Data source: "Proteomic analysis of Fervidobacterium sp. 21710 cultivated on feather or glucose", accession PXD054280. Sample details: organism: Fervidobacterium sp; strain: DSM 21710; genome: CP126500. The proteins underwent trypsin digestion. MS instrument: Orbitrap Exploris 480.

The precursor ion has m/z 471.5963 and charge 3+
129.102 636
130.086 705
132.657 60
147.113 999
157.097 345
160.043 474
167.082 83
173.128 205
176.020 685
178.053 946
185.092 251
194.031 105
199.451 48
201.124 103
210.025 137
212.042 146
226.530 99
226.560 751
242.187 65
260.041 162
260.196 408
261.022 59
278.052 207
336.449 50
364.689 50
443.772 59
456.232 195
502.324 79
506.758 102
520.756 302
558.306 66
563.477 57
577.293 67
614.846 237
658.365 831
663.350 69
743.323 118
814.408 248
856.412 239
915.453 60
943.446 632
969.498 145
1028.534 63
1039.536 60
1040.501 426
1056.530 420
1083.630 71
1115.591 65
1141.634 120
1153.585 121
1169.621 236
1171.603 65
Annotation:
129.10 y1-H2O
130.09 y1-NH3
147.11 y1
157.10 a2
167.08 b2-H2O
173.13 SI-CO internal
185.09 b2
201.12 SI internal
242.19 y2-H2O
260.20 y2
443.77 y7^2
456.23 b8^2
502.32 y4
520.76 b9^2
558.31 y9^2
577.29 b10^2
614.85 y10^2
658.37 y11^2
1040.50 b9
1153.59 b10
Call: PSINDRLDEILK
Match probability: 99%
Molecular formula: C61H105N17O21; Share of listed intensity explained: 48%; Bonds covered: 8 of 11; Precursor neutral mass: 1411.767 Da; Peptide ends: one end was not made by the enzyme